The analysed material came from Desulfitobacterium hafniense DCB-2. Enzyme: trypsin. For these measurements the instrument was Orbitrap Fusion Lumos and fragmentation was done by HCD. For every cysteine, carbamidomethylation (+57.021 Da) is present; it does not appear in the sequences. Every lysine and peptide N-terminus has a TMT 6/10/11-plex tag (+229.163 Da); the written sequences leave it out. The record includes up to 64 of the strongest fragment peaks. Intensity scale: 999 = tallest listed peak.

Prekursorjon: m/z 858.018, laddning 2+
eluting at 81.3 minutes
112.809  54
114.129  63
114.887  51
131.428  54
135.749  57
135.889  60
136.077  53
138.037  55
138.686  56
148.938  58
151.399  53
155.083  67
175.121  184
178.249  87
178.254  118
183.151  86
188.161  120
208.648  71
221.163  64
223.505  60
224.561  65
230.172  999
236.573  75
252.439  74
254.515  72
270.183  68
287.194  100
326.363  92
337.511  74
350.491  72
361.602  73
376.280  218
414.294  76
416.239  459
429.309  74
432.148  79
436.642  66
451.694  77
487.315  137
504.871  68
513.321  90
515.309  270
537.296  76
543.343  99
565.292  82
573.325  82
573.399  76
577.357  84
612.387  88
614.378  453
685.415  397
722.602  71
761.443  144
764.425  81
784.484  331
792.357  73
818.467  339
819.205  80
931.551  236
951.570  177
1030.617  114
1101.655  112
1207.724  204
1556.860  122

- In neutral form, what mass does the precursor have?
  Take the m/z, subtract 1.00728, multiply what remains by 2, and you get 1714.021 Da.

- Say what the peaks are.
  376.280: y(1) +K | 577.357: y(4) +GSG | 761.443: y(6) +PS | 818.467: y(7) +G | 931.551: y(8) +I | 1030.617: y(9) +V | 1101.655: y(10) +A | 287.194: b(1) +G | 416.239: b(2) +E | 515.309: b(3) +V | 614.378: b(4) +V | 685.415: b(5) +A | 784.484: b(6) +V | 487.315: a(3) | 155.083: internal GP | 270.183: internal VVA | 230.172: whole tag

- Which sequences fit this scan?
  GEVVAVIGPSGSGK
Match probability: 0.99